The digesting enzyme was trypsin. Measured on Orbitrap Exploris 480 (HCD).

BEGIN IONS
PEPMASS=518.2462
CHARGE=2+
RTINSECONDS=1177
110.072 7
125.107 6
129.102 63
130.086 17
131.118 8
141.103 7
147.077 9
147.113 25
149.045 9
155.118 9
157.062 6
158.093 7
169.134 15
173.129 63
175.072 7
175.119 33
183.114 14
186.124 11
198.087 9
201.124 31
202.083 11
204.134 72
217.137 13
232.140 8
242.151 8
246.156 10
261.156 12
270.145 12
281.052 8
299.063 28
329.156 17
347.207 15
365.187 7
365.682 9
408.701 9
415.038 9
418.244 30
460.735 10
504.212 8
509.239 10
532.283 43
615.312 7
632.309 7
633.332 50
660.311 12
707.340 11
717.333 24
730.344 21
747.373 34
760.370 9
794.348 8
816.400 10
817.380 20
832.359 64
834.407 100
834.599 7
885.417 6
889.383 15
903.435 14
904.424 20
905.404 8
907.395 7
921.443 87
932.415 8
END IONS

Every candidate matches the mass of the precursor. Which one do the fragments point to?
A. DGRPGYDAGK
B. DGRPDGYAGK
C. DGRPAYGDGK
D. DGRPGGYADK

C = DGRPAYGDGK. Matched b and y ion counts: 7 for A, 7 for B, 9 for C and 5 for D.

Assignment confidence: 99%
Fragment matches:
m/z 129.102: y1-H2O
m/z 130.086: y1-NH3
m/z 147.113: y1
m/z 186.124: y2-H2O
m/z 204.134: y2
m/z 329.156: b3
m/z 460.735: y9++
m/z 504.212: int(PAYGD)
m/z 509.239: prec-H2O++
m/z 660.311: b6
m/z 707.340: y7
m/z 717.333: b7
m/z 832.359: b8
m/z 889.383: b9
m/z 903.435: y9-NH3